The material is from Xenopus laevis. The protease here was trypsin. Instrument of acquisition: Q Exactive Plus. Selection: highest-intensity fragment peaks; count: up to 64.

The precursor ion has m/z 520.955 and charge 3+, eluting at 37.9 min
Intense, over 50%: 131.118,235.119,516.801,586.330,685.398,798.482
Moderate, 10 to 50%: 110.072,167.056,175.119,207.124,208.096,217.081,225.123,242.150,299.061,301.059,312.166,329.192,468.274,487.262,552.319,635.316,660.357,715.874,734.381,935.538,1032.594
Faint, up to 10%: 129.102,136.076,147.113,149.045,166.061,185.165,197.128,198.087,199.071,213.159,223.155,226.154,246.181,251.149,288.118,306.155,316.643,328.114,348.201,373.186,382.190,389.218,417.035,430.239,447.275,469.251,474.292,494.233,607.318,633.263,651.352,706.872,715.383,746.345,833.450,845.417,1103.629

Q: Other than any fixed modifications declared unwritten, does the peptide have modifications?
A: None.

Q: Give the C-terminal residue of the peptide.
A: The residue is arginine (R).

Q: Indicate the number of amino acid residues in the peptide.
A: 15 residues in total.

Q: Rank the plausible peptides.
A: {"LQSEAPHIVVGTPGR": "99%"}

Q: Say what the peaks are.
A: 175.12 is y1, 329.19 is y3, 430.24 is y4, 487.26 is y5, 586.33 is y6, 685.40 is y7, 798.48 is y8, 935.54 is y9, 468.27 is y9^2, 1032.59 is y10, 516.80 is y10^2, 1103.63 is y11, 552.32 is y11^2, 660.36 is y13^2, 242.15 is b2, 382.19 is b7^2, 312.17 is y3-NH3, 469.25 is y5-H2O, 651.35 is y13-H2O^2, 715.38 is y14-H2O^2, 715.87 is y14-NH3^2, 225.12 is b2-NH3, 746.35 is b7-NH3, 373.19 is b7-H2O^2, 185.17 is internal IV-CO, 199.07 is internal SE-H2O, 207.12 is internal PH-CO, 213.16 is internal IV, 217.08 is internal SE, 223.16 is internal HI-CO, 235.12 is internal PH, 251.15 is internal HI, 288.12 is internal SEA, 306.16 is internal APH, 348.20 is internal PHI, 110.07 is Imm-H